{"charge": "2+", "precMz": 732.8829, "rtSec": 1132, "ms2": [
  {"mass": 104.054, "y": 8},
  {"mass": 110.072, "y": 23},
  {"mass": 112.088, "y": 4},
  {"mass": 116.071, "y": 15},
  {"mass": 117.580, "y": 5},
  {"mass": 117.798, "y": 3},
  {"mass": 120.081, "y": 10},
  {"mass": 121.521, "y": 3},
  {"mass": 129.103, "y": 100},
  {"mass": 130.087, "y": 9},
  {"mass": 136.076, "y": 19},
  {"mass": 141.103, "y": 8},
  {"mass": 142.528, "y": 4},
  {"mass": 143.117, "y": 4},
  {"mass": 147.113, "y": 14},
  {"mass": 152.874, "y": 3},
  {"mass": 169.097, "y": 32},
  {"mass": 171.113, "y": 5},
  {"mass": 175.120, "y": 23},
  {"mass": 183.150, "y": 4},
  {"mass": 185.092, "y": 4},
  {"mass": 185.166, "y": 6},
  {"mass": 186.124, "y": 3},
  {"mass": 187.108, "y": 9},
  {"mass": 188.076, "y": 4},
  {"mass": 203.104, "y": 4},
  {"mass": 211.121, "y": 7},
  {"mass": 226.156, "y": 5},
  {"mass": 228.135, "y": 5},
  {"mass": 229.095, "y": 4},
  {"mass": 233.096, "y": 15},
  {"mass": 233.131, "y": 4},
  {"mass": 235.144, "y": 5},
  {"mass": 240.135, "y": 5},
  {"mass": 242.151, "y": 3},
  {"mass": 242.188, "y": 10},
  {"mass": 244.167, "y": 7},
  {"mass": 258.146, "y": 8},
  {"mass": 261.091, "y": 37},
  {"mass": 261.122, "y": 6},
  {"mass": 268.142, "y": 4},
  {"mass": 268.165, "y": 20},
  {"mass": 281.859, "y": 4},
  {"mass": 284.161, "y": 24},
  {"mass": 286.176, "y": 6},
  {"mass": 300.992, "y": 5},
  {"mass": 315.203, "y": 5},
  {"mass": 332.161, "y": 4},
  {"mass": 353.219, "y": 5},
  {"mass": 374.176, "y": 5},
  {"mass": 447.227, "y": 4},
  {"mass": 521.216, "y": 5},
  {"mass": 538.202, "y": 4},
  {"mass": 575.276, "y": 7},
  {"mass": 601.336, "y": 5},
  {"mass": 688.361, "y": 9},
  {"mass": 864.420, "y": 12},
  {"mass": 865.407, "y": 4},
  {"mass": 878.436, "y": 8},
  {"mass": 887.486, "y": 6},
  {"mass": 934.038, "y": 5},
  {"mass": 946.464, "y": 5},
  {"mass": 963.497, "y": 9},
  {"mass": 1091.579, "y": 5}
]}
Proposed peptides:
1. MEIKVFNNNVEK, 0.90
Modifications: none
Calculated monoisotopic mass: 1463.7442 Da
Intensity explained: 39%
Bonds covered: 5 of 11
Protein match: Small ribosomal subunit protein bS21 (rpsU, A0A0K2GJ41)
Protein positions: 1-12
Organism: Nitrospira moscoviensis
Peak assignments: 147.113 [y_1] | 864.420 [y_7] | 963.497 [y_8] | 1091.579 [y_9] | 261.091 [b_2] | 374.176 [b_3] | 601.336 [b_5] | 129.103 [y_1-H2O] | 130.087 [y_1-NH3] | 258.146 [y_2-H2O] | 946.464 [y_8-NH3] | 233.096 [a_2] | 104.054 [M immonium] | 120.081 [F immonium]

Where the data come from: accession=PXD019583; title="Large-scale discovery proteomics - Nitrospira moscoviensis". The material is from Nitrospira moscoviensis. Sample details: strain: M-1; genome: NZ_CP011801.1; material: cells; medium: NOB mineral salts medium with nitrite; setting: membrane bioreactor, steady state; extract: membrane protein fraction (DDM solubilised). The proteins had been digested by trypsin. Tandem mass spectra were obtained on Q Exactive.